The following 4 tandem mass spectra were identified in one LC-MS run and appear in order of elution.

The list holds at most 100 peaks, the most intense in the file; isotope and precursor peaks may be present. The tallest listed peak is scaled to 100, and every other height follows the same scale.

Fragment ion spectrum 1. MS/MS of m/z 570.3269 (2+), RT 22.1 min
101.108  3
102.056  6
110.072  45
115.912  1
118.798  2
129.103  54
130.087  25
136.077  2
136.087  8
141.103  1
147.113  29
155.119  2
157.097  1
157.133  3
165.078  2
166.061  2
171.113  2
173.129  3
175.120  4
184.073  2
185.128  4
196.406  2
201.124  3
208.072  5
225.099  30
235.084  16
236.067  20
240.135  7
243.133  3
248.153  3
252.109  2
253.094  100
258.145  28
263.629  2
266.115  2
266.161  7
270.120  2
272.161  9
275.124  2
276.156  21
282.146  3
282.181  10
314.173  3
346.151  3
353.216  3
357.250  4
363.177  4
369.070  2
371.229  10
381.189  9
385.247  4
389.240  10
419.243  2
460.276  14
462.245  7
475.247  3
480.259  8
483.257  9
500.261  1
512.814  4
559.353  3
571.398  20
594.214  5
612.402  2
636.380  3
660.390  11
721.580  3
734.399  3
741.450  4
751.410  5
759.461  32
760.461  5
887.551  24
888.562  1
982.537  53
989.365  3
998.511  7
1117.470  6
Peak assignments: 101.108 is imm. K; 102.056 is imm. E; 110.072 is imm. H; 129.103 is y1-H2O; 130.087 is y1-NH3; 147.113 is y1; 157.133 is internal AL-CO; 171.113 is internal VA; 173.129 is internal VT-CO; 185.128 is internal AL; 201.124 is internal VT; 225.099 is a2; 235.084 is b2-H2O; 243.133 is internal LE; 253.094 is b2; 258.145 is y2-H2O; 266.161 is internal HK; 272.161 is internal TVA; 276.156 is y2; 314.173 is internal ALE; 363.177 is b3-H2O; 371.229 is y3-H2O; 381.189 is b3; 385.247 is internal TVAL; 389.240 is y3; 460.276 is y4; 462.245 is b4-H2O; 480.259 is b4; 512.814 is y9^2; 660.390 is y6; 741.450 is y7-H2O; 751.410 is b7; 759.461 is y7; 760.461 is y7 M+1; 887.551 is y8; 888.562 is y8 M+1
Possible identities:
1) DHKVTVALEK (99%)
Modified residues: none
Stretches of unproven order: T5-V6

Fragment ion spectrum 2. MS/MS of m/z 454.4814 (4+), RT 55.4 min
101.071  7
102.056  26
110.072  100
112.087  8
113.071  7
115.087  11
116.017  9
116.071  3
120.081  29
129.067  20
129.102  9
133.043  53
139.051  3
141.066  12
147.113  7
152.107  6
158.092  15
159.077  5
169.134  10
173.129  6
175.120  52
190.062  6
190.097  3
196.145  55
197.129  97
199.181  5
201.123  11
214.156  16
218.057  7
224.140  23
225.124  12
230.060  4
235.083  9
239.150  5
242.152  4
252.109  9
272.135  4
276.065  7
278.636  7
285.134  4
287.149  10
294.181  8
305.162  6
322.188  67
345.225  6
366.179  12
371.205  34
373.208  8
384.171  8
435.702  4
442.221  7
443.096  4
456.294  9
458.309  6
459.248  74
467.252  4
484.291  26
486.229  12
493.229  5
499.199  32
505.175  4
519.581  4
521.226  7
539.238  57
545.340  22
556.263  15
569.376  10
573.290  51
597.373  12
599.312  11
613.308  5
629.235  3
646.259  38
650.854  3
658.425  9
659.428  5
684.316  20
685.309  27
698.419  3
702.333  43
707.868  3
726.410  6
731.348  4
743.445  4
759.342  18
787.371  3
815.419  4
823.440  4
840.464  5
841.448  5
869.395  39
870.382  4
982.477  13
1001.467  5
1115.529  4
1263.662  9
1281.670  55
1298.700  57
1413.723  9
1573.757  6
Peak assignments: 101.071 is a1; 102.056 is imm. E; 110.072 is imm. H; 112.087 is imm. R-NH3; 120.081 is imm. F; 133.043 is imm. C(cam); 158.092 is y1-NH3; 175.120 is y1; 214.156 is a2; 224.140 is b2-H2O; 225.124 is b2-NH3; 242.152 is b2; 252.109 is internal NH; 272.135 is internal RD; 276.065 is internal C[Carbamidomethyl]D; 278.636 is y4-NH3^2; 285.134 is internal HF; 287.149 is y4^2; 305.162 is y2-NH3; 322.188 is y2; 371.205 is internal DVR; 384.171 is b3-H2O; 442.221 is y3-NH3; 459.248 is y3; 484.291 is internal VRDL; 486.229 is internal DVRD; 499.199 is b4-H2O; 556.263 is y4-NH3; 573.290 is y4; 685.309 is y5-NH3; 702.333 is y5; 815.419 is y6; 869.395 is b7-H2O; 870.382 is b7-NH3; 982.477 is b8-H2O; 1281.670 is y10-NH3; 1298.700 is y10; 1413.723 is y11; 1573.757 is y12
Possible identities:
1) QLC[Carbamidomethyl]DVRDLLENHFR (99%)
Modified residues: carbamidomethylation on C3
Stretches of unproven order: Q1-L2, V5-L8

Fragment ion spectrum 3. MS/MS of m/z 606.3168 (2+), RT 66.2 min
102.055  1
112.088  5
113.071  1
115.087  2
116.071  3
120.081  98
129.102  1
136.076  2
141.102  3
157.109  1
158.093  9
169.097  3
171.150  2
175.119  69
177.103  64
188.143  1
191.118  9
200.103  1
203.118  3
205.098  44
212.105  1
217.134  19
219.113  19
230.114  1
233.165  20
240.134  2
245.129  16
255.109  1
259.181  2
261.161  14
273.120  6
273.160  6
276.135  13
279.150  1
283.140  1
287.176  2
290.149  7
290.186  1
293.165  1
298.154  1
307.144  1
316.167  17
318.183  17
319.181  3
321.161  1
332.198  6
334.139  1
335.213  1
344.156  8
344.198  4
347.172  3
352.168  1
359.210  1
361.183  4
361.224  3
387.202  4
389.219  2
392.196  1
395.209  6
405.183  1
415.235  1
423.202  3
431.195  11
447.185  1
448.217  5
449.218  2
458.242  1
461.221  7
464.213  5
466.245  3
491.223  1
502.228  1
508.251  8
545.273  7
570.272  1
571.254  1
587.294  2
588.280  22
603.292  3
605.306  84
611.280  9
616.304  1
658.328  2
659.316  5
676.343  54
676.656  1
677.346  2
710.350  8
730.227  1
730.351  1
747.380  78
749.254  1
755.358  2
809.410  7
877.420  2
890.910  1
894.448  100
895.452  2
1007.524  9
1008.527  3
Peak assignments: 112.088 is imm. R-NH3; 120.081 is imm. F; 141.102 is internal AP-CO; 157.109 is y1-H2O; 158.093 is y1-NH3; 169.097 is internal AP; 175.119 is y1; 177.103 is a2; 191.118 is internal FA-CO; 205.098 is b2; 217.134 is internal PF-CO; 219.113 is internal FA; 233.165 is internal FI-CO; 240.134 is internal AAP; 245.129 is internal PF; 261.161 is internal FI; 273.120 is y2-NH3; 290.149 is y2; 290.186 is a3; 316.167 is internal APF; 318.183 is b3; 332.198 is internal IFA; 334.139 is internal FAD; 344.156 is y3-NH3; 361.183 is y3; 387.202 is internal FAAP; 431.195 is internal PFAD; 491.223 is y4-NH3; 508.251 is y4; 587.294 is y5-H2O; 588.280 is y5-NH3; 658.328 is y6-H2O; 659.316 is y6-NH3; 676.343 is y6; 677.346 is y6 M+1; 730.351 is y7-NH3; 747.380 is y7; 877.420 is y8-NH3; 894.448 is y8; 895.452 is y8 M+1; 1007.524 is y9; 1008.527 is y9 M+1
Possible identities:
1) GFIFAAPFADR (99%)
Modified residues: none
Stretches of unproven order: G1-F2, A6-P7

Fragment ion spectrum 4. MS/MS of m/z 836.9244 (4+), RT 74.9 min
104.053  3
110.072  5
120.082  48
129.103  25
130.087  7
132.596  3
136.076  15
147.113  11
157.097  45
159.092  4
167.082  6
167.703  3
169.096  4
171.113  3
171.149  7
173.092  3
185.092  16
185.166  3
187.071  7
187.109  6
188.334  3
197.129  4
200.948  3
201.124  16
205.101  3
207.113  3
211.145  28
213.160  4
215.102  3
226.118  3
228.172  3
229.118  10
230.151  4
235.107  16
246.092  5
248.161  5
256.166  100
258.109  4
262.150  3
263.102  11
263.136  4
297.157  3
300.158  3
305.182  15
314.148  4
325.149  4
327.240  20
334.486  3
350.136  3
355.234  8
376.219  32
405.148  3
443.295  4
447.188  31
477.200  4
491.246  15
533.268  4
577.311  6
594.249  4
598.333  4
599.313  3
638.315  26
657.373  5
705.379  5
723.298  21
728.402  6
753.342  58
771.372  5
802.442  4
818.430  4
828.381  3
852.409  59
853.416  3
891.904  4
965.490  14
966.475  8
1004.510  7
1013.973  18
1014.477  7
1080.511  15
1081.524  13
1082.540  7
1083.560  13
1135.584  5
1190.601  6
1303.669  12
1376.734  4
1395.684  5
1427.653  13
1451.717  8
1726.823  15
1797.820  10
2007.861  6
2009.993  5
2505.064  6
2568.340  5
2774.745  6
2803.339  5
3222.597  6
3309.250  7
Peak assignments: 110.072 is imm. H; 120.082 is imm. F; 129.103 is a2; 130.087 is y1-NH3; 147.113 is y1; 157.097 is b2; 167.082 is internal PS-H2O; 171.113 is internal LG; 185.092 is internal PS; 185.166 is internal IV-CO; 187.071 is internal GE; 187.109 is internal VD-CO; 197.129 is internal VP; 201.124 is internal LD-CO; 207.113 is internal SF-CO; 213.160 is internal IV; 215.102 is internal VD; 228.172 is a3; 229.118 is internal LD; 230.151 is y2-H2O; 235.107 is internal SF; 248.161 is y2; 256.166 is b3; 258.109 is internal GEA; 263.102 is internal FD; 300.158 is internal LGE; 305.182 is y3; 327.240 is a4; 350.136 is internal SFD; 355.234 is b4; 376.219 is y4; 447.188 is internal PSFD; 477.200 is internal VDFD; 491.246 is y5; 577.311 is internal PKDHV; 638.315 is y6; 723.298 is internal PSFDFE; 753.342 is y7; 852.409 is y8; 853.416 is y8 M+1; 965.490 is y9; 1080.511 is y10; 1081.524 is y10 M+1; 1190.601 is b22^2
Possible identities:
1) VGVVPSFDFEPKDHVQLGEALDIVDFDAGTK (90%)
Modified residues: none
Stretches of unproven order: V1-G2, P5-L21

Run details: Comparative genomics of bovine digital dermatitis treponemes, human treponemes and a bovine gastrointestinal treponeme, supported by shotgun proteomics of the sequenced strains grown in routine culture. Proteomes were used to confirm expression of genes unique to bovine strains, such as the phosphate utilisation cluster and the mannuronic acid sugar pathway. Experimental condition: material: cell pellet. Proteolysis was carried out with trypsin. Spectra from Q Exactive.